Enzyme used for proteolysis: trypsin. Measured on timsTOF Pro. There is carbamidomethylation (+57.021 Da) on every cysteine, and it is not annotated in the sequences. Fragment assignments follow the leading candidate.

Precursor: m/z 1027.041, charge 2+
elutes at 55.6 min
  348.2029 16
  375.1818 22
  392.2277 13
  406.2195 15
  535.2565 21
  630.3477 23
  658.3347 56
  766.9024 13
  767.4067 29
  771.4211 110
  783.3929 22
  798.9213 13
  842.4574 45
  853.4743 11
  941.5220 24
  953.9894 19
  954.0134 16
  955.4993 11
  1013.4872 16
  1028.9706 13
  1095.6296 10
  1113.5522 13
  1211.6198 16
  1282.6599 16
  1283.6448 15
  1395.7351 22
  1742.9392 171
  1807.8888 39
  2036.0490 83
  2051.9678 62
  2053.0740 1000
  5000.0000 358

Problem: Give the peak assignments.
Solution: 406.22: y3, 535.26: y4, 1013.49: y8, 1211.62: y10, 1282.66: y11, 1395.74: y12, 766.90: y13^2+, 1742.94: y15, 658.33: b5, 771.42: b6, 842.46: b7, 941.52: b8, 1807.89: b15, 953.99: b16^2+, 2053.07: prec, 348.20: internal PLH

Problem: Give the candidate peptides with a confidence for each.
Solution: FYPLHLAVVNNHLECVK
Assignment confidence: 99%
Runners-up: none

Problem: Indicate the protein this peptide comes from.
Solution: Poly [ADP-ribose] polymerase (VCS650_LOCUS15354, A0A814HQS8, Adineta steineri), residues 747 to 763 (other genes whose proteins hold it: 8).